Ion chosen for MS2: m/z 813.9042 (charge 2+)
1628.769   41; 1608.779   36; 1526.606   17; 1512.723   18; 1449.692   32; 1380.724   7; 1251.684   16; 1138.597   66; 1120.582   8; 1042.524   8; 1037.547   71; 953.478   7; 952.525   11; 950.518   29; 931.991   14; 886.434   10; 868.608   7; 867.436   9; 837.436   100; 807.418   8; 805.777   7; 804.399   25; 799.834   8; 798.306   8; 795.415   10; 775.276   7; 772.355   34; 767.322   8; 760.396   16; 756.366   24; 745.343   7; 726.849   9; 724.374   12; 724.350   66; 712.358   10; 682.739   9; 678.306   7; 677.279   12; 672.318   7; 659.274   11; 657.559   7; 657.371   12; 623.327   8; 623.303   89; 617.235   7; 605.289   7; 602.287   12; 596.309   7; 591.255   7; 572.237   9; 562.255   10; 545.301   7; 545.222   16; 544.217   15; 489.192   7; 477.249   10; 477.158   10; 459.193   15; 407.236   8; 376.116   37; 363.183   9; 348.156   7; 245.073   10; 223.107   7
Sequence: MDELTSLLTPYSEK
Conf.: secure
Calculated monoisotopic mass: 1625.7858 Da | Intensity explained: 50% | Residues the ladder does not order: M1-D2, P10-Y11, S12-K14
Peak assignments:
y3 363.183
y5 623.303
y6 724.350
y7 837.436
y8 950.518
y9 1037.547
y10 1138.597
y11 1251.684
y12 1380.724
b3 376.116
b6 677.279
y5-H2O 605.289
y10-H2O 1120.582
b5-H2O 572.237
b6-H2O 659.274
b7-H2O 772.355
int. PYS 348.156

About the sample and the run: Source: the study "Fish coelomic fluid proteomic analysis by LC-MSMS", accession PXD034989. Enzyme: trypsin. The instrument used was timsTOF Pro.